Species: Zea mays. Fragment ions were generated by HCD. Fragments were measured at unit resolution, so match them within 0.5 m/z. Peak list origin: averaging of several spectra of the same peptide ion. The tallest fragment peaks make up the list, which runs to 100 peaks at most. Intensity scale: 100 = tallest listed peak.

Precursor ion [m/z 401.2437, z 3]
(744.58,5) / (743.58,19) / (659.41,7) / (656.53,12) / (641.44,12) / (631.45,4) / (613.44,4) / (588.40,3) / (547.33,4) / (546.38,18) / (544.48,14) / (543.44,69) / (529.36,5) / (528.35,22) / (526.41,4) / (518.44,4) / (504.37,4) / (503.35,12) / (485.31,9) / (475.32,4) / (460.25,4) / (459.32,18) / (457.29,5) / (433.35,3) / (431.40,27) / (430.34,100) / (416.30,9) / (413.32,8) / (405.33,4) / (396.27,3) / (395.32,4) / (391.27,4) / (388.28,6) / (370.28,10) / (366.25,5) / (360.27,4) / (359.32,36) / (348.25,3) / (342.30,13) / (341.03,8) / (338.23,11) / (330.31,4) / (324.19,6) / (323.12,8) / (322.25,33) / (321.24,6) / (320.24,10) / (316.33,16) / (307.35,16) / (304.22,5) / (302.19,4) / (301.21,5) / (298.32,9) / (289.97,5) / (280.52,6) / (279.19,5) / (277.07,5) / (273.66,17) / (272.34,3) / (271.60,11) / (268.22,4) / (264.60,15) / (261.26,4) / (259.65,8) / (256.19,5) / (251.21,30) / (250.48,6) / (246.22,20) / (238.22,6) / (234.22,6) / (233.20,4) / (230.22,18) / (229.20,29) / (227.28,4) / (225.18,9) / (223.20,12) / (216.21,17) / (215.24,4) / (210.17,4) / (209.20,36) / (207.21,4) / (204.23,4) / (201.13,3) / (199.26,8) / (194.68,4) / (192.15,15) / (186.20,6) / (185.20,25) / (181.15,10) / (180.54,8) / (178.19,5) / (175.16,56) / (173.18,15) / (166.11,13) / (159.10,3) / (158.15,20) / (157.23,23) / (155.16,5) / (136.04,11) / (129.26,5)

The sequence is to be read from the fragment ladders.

Taking the precursor at m/z 401.2437 with its charge of 3+, we get a neutral mass of 1200.709 Da.

The y series is read from the C-terminus and starts from water plus a proton (19.018):
y1 175.16: +156.14 = R
y2 246.22: +71.06 = A
y3 359.32: +113.10 = L/I
y4 430.34: +71.02 = A
y5 543.44: +113.10 = L/I
y6 656.53: +113.09 = L/I
y7 743.58: +87.05 = S
Step from the last y ion to MH+: 458.14 = a stretch that the mass alone does not identify

b series, read from the N-terminus, starting from a proton (1.007):
b2 209.20: +208.19 = perhaps A + H (order unknown)
b3 322.25: +113.05 = L/I
b4 459.32: +137.07 = H
b5 546.38: +87.06 = S
b6 659.41: +113.03 = L/I

What the steps support is <208.19>LHSLLALAR; they leave the rest open. L stands for leucine or isoleucine, which have the same mass.

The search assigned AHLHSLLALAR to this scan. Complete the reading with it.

208.19 Da is AH, whose residues add up to 208.096.
The peptide's calculated mass is 1200.709 Da.

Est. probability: 99%
Peak assignments: y(1) (175.16); a(2) (181.15); b(2) (209.20); y(2)-17 (229.20); y(2) (246.22); b(5)^2 (273.66); b(3)-18 (304.22); b(3) (322.25); y(3)-17 (342.30); y(3) (359.32); y(3)+i (360.27); y(4) (430.34); y(4)+i (431.40); b(4) (459.32); b(4)+i (460.25); b(5)-18 (528.35); b(5)-18+i (529.36); y(5) (543.44); y(5)+i (544.48); b(5) (546.38); b(5)+i (547.33); b(6)-18 (641.44); y(6) (656.53); b(6) (659.41); y(7) (743.58); y(7)+i (744.58)